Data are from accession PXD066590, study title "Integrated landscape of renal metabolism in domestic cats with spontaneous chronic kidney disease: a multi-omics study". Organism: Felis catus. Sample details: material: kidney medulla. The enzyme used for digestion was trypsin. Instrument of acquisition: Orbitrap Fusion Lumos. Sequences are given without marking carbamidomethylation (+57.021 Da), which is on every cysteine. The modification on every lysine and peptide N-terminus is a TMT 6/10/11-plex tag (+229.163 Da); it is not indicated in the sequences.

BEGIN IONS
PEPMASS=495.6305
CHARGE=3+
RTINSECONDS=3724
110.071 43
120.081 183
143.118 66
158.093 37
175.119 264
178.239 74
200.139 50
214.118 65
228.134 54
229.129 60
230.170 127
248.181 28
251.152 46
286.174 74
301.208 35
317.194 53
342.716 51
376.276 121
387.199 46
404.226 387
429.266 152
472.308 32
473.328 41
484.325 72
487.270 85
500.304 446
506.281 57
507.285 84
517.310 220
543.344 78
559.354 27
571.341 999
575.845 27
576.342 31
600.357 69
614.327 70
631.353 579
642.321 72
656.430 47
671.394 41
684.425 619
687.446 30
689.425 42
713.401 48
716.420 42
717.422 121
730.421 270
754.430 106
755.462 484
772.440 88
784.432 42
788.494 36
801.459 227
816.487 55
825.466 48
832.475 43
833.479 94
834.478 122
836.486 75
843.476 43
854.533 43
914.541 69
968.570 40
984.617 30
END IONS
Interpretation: AQAALAVNISAAR, secure, 99%
Precursor error: +1.6 ppm | Bonds covered: 11 of 12 | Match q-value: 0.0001 | Source protein: Chaperonin containing TCP1 subunit 6A (CCT6A, A0ABI7XM07) | Location: 16-28 | Observed mass: 1483.870 Da
Peak identities:
m/z 571.34: b4
m/z 684.43: b5
m/z 631.35: y6
m/z 755.46: b6
m/z 500.30: b3
m/z 404.23: y4
m/z 730.42: y7
m/z 175.12: y1
m/z 801.46: y8
m/z 517.31: y5
m/z 429.27: b2
m/z 230.17: tag ion
m/z 543.34: a4
m/z 614.33: y6-NH3
m/z 914.54: y9
m/z 214.12: internal VN
m/z 229.13: y2-NH3
m/z 228.13: internal NI
m/z 317.19: y3
m/z 200.14: internal NI-CO
m/z 713.40: y7-NH3
m/z 656.43: a5
m/z 387.20: y4-NH3
m/z 854.53: b7
m/z 784.43: y8-NH3
m/z 968.57: b8
m/z 158.09: y1-NH3
m/z 301.21: b1
m/z 472.31: a3